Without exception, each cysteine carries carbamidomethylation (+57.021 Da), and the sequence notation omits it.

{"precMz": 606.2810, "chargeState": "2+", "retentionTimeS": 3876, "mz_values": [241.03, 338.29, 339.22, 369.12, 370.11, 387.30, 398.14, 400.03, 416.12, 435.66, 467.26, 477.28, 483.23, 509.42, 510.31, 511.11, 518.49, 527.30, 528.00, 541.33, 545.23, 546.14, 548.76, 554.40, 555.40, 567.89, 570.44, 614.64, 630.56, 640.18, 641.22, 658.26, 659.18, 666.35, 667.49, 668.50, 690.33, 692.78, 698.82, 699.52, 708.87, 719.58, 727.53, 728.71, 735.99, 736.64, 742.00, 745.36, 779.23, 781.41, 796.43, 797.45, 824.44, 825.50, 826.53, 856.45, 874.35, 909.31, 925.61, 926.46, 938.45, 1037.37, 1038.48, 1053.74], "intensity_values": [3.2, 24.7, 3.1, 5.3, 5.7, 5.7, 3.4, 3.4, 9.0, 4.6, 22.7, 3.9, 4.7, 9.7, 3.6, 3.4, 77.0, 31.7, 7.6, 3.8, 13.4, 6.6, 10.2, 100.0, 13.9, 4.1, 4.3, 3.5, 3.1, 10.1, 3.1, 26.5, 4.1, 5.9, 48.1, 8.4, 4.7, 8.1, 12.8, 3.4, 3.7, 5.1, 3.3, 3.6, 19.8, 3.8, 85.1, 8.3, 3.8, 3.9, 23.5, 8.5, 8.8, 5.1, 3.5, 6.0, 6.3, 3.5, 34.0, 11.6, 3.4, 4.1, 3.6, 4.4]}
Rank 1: SAQEEISEYR - 0.99
PTMs: none; Elemental formula: C50H78N14O21; Calculated monoisotopic mass: 1210.5466 Da; Precursor error: +0.7 ppm; Intensity explained: 62%; From protein: Neurofilament heavy polypeptide (NEFH, A0AAA9TL86); Location: 306-315; Organism: Bos taurus; Measured neutral mass: 1210.547 Da
Fragment ions:
y4: 554.40
y8-H2O++: 518.49
y5: 667.49
y7: 925.61
y8++ or b5-H2O: 527.30
b6: 658.26
y2: 338.29
y6: 796.43
y3: 467.26
y4 iso1: 555.40
b5: 545.23
y7 iso1: 926.46
b6-H2O: 640.18
b4: 416.12
y6 iso1: 797.45
y5 iso1: 668.50
b7: 745.36
b8: 874.35
b8-H2O: 856.45
b6 iso1: 659.18
b9: 1037.37
b4-H2O: 398.14

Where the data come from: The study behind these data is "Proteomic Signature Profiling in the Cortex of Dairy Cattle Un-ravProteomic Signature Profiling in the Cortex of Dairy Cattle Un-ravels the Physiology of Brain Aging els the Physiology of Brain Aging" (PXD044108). The biological material was derived from Bos taurus. Label-free shotgun proteomics of brain cortex from adult and aged dairy cattle to find proteins that change with aging. Five adult and five aged animals were compared, each run in technical duplicate. Sample details: material: brain cortex; health: healthy; treatment: aged (16-24 years). Protease: trypsin. MS instrument: LTQ Orbitrap | fragmentation: CID. Fragment m/z values are accurate only to about 0.5.